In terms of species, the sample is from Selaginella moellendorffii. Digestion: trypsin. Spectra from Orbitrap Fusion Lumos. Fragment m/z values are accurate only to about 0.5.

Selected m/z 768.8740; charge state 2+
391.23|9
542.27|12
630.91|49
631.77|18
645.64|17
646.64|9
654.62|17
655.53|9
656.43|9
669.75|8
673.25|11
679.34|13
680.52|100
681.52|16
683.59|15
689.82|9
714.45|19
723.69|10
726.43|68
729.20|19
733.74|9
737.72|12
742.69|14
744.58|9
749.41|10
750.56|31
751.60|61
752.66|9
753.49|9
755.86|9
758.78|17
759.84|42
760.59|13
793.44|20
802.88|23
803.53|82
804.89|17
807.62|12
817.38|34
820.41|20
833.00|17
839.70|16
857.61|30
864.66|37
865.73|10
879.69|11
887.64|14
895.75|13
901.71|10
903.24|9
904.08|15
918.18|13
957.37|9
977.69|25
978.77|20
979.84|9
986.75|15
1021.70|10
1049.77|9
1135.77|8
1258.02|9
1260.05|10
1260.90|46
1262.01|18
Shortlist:
  EM(+15.99)PWLAIPFSDSK	fairly confident
Modified residues: oxidation on M2 | Molecular formula: C71H105N15O21S | Monoisotopic mass: 1535.7330 Da | Precursor error: +0.3 ppm | Neutral mass: 1535.733 Da
Annotation: y6 = 680.52, b6-H2O = 726.43, y11++ = 630.91, y11 = 1260.90, precursor-H2O++ = 759.84, y8 = 864.66, b7 = 857.61, y9 = 977.69, y7 = 793.44, y11 isotope = 1262.01, y6 isotope = 681.52, y8 isotope = 865.73, b6 = 744.58